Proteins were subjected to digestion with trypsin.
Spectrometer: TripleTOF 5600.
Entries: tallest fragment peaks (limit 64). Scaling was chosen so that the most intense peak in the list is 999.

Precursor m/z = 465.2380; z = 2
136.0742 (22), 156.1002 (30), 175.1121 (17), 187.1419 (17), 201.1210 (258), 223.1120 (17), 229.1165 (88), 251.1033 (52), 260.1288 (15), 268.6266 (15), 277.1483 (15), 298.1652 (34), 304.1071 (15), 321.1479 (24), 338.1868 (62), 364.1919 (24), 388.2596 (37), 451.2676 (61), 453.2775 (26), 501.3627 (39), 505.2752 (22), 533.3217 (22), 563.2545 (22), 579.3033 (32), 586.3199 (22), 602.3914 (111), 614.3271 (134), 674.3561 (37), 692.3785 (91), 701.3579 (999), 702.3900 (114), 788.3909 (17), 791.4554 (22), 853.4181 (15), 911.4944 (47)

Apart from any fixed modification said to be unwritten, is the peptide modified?
The answer is no.

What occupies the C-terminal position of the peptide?
That is arginine (R).

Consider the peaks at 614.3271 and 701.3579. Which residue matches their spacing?
Between the peaks lies a gap of 87.0308, matching serine (S), for which the residue mass is 87.0320.

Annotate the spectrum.
338.1868 = y2 +YR, 451.2676 = y3 +L, 614.3271 = y4 +Y, 701.3579 = y5 +S, 229.1165 = b2 +DI, 201.1210 = a2, 251.1033 = SY internal, 136.0742 = imm(Y)

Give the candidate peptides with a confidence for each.
DISYLYR (98%)

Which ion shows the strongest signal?
The ion y5 gives the peak at m/z 701.3579; it corresponds to the last 5 residues (SYLYR), charge 1+.